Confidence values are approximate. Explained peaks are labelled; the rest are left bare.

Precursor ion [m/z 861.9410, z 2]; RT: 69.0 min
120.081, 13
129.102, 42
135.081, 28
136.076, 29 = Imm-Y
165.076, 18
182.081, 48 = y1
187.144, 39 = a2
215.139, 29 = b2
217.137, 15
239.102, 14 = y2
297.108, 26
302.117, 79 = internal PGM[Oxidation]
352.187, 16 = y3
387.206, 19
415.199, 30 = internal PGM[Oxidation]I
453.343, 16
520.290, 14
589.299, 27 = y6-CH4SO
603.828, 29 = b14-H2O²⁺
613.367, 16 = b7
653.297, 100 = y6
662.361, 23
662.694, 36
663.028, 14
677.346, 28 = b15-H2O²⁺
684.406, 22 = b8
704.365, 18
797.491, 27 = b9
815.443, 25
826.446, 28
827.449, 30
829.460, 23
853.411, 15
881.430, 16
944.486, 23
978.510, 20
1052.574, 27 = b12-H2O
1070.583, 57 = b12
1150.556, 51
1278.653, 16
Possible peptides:
* TLAGAKAALDGTPGM[Oxidation]IGY	90%
Modifications: oxidation on M15
Monoisotopic mass: 1721.8658 Da
Precursor error: +0.9 ppm
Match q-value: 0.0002
From protein: Dihydropteridine reductase (QDPR, P09417)
Protein positions: 133-150
Protein's organism: Homo sapiens

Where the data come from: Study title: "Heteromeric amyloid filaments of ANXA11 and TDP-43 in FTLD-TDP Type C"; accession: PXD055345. Material from Homo sapiens was analysed. The sample: material: prefrontal cortex, sarkosyl-insoluble filament extract; clinical group: FTLD-TDP type C; extract: sarkosyl-insoluble, chymotrypsin digest; fraction: 3. Cleavage enzyme: chymotrypsin. Peptides were fragmented with HCD and the spectra were recorded on Q Exactive Plus.